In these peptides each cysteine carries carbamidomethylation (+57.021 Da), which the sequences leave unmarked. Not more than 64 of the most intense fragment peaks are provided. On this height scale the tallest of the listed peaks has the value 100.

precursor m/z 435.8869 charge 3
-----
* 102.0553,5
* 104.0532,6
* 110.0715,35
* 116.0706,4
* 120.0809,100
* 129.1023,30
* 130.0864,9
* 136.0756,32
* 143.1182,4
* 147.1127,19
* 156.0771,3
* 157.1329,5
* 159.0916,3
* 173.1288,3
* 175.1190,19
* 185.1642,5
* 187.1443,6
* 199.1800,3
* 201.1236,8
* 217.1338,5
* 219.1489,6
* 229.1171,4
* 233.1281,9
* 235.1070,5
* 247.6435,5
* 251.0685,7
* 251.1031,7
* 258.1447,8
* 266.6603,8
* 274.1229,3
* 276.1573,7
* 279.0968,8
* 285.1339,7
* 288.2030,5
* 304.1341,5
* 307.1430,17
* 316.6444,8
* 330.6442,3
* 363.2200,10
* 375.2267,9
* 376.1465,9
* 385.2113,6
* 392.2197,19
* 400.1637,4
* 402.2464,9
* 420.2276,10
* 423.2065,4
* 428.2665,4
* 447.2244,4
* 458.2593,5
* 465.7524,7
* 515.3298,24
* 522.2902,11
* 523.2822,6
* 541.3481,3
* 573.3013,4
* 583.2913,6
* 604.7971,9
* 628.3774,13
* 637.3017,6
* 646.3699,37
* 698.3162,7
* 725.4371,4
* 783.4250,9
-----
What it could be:
- PYDFHMLNLR - 0.99
PTMs: none
Elemental formula: C60H88N16O15S
Monoisotopic mass: 1304.6336 Da
Precursor mass error: +4.0 ppm
Intensity explained: 54%
Cleavages seen: 8 of 9
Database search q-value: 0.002
Peptide ends: one end was not made by the enzyme
Matched peaks:
  104.0532 Imm-M
  110.0715 Imm-H
  120.0809 Imm-F
  136.0756 Imm-Y
  175.1190 y1
  233.1281 a2
  251.1031 internal-YD-CO
  279.0968 internal-YD
  285.1339 internal-FH
  288.2030 y2
  330.6442 b5^2
  376.1465 b3
  392.2197 y6^2
  400.1637 internal-DFH
  402.2464 y3
  465.7524 y7^2
  515.3298 y4
  604.7971 y9^2
  646.3699 y5
  783.4250 y6

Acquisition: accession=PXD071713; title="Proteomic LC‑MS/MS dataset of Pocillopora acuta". Source organism: Pocillopora acuta. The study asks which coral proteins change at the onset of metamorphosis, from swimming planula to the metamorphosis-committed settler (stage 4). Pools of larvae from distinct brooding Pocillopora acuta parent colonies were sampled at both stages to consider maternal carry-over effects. Experimental condition: material: whole larvae (pool of 10); time: stage 4 settler. Proteolysis: trypsin. Mass spectrometer Q Exactive HF, fragmentation HCD.